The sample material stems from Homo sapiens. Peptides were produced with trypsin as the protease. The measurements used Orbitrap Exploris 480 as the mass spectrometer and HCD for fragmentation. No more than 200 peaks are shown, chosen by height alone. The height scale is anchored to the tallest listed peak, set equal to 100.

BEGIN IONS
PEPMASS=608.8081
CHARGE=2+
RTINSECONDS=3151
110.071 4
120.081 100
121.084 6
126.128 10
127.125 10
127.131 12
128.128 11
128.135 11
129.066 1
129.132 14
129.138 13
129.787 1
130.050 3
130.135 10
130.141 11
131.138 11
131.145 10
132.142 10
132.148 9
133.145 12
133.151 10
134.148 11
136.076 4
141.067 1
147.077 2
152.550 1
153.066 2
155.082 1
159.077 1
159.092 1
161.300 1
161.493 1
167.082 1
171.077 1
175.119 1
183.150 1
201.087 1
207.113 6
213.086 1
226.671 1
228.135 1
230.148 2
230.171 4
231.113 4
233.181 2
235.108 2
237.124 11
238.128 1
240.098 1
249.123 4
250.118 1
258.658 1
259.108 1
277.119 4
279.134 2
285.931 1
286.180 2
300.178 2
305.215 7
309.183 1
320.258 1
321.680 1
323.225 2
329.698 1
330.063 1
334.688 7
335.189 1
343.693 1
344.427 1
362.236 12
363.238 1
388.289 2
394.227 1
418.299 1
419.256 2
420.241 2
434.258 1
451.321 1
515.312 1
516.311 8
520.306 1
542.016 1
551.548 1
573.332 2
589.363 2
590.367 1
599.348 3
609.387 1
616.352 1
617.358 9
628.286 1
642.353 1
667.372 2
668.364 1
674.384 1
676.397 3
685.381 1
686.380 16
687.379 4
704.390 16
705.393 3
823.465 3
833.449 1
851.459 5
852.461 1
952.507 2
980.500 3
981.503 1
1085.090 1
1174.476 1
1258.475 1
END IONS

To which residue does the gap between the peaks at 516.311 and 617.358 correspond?
A difference of 101.047 is observed; it matches threonine (T), residue mass 101.048.

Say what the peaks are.
237.124 y2 +FA; 362.236 b1 +[+304.2071]-G; 516.311 b3 +PG; 617.358 b4 +T; 704.390 b5 +S; 851.459 b6 +F; 980.500 b7 +E; 599.348 b4-H2O; 686.380 b5-H2O; 833.449 b6-H2O; 589.363 a4; 676.397 a5; 823.465 a6; 952.507 a7; 141.067 internal GT-H2O; 155.082 internal PG; 159.077 internal GT; 207.113 internal SF-CO; 235.108 internal SF; 249.123 internal FE-CO; 259.108 internal FE-H2O; 277.119 internal FE; 120.081 imm F; 305.215 tag ion; 126.128 reporter; 127.125 reporter; 127.131 reporter; 128.128 reporter; 128.135 reporter; 129.132 reporter; 129.138 reporter; 130.135 reporter; 130.141 reporter; 131.138 reporter; 131.145 reporter; 132.142 reporter; 132.148 reporter; 133.145 reporter; 133.151 reporter; 134.148 reporter; 121.084 imm F isotope; 238.128 y2 isotope; 363.238 b1 isotope; 590.367 a4 isotope; 687.379 b5-H2O isotope; 705.393 b5 isotope; 852.461 b6 isotope; 981.503 b7 isotope

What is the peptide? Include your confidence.
1. [+304.2071]-GPGTSFEFA (prob. 99%)

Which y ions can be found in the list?
y2.